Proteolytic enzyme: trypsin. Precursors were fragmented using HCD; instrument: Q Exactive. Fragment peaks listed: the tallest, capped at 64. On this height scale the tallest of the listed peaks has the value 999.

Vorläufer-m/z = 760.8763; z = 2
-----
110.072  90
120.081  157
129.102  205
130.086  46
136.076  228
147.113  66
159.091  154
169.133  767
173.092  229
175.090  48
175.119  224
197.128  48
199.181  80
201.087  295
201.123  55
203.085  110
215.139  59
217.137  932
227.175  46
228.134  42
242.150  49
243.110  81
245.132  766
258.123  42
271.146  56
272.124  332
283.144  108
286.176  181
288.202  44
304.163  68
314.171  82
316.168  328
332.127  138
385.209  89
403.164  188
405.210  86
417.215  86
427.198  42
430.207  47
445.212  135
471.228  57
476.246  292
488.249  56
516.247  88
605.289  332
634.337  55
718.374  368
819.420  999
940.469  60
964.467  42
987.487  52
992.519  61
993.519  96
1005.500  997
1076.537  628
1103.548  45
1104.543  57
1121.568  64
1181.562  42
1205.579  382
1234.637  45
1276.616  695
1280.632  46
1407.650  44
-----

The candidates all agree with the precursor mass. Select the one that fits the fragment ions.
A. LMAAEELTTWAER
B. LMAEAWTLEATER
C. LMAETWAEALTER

B, i.e. LMAEAWTLEATER. Matching b and y ions: 9 for A, 16 for B and 12 for C.

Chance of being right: 0.99
Matched peaks: 175.119 y1, 304.163 y2, 405.210 y3, 476.246 y4, 605.289 y5, 718.374 y6, 819.420 y7, 1005.500 y8, 1076.537 y9, 1205.579 y10, 1276.616 y11, 1407.650 y12, 245.132 b2, 316.168 b3, 445.212 b4, 516.247 b5, 987.487 y8-H2O, 427.198 b4-H2O, 217.137 a2, 417.215 a4, 173.092 int. AT, 175.090 int. MA-CO, 197.128 int. TL-H2O, 201.087 int. AE, 203.085 int. MA, 215.139 int. TL, 258.123 int. AW, 272.124 int. AEA, 314.171 int. LEA, 332.127 int. MAE, 403.164 int. MAEA, 159.091 immonium W